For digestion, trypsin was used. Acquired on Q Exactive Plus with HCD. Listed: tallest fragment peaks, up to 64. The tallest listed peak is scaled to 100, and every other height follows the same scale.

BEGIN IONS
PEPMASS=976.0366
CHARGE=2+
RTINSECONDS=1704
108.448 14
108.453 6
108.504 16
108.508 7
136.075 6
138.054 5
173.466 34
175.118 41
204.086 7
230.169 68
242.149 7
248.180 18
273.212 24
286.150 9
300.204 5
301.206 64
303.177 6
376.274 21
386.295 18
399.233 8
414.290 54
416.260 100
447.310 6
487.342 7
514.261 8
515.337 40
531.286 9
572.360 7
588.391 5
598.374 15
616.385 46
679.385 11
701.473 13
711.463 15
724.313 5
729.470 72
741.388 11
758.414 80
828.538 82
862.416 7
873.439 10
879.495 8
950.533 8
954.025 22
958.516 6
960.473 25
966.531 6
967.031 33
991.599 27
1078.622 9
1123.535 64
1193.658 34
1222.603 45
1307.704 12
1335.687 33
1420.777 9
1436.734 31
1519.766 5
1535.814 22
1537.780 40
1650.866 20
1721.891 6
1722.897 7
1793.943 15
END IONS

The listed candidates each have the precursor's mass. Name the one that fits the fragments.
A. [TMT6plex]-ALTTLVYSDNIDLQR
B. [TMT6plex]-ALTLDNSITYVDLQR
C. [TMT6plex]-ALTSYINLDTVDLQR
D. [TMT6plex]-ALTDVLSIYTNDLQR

Answer: A
Matched b and y ions: 25 for A, 12 for B, 12 for C and 12 for D.

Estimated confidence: high
Ions assigned: 416.260 -> y_3, 828.538 -> b_6, 758.414 -> y_6, 729.470 -> b_5, 230.169 -> whole tag, 1123.535 -> y_9, 301.206 -> b_1, 414.290 -> b_2, 616.385 -> b_4, 1222.603 -> y_10, 175.118 -> y_1, 515.337 -> b_3, 1537.780 -> y_13, 1193.658 -> b_9, 1335.687 -> y_11, 967.031 -> prec-H2O++, 1436.734 -> y_12, 991.599 -> b_7, 960.473 -> y_8, 273.212 -> a_1, 1535.814 -> b_12, 1650.866 -> y_14, 386.295 -> a_2, 598.374 -> b_4-H2O, 711.463 -> b_5-H2O, 701.473 -> a_5, 1307.704 -> b_10, 741.388 -> y_6-NH3, 873.439 -> y_7, 1078.622 -> b_8, 1420.777 -> b_11, 531.286 -> y_4, 286.150 -> y_2-NH3, 514.261 -> y_4-NH3, 399.233 -> y_3-NH3, 242.149 -> int LQ, 487.342 -> a_3, 136.075 -> immonium Y, 303.177 -> y_2, 588.391 -> a_4, 1519.766 -> y_13-H2O